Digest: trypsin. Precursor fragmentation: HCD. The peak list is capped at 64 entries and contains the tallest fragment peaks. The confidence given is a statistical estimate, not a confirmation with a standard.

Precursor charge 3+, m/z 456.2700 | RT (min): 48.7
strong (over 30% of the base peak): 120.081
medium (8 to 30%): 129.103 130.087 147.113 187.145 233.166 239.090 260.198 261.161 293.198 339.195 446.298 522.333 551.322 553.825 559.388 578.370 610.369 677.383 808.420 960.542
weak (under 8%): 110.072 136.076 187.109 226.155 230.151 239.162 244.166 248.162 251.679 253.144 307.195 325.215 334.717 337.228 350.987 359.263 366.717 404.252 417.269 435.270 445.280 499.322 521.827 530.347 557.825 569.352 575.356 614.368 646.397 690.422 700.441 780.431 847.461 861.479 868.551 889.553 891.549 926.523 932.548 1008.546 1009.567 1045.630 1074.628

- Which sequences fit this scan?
  FLRIM[+15.9949]MLSVLK, confident, 99%

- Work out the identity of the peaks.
  120.08,Imm-F
129.10,y1-H2O+
130.09,y1-NH3+
147.11,y1+
187.11,internal-SV
233.17,a2+
260.20,y2+
261.16,b2+
339.20,b5++
359.26,y3+
446.30,y4+
521.83,y9-CH4SO++
530.35,b4+
553.83,y9++
559.39,y5+
578.37,y10-CH4SO++
610.37,y10++
677.38,b5+
690.42,y6+
780.43,a6+
808.42,b6+
1008.55,b8+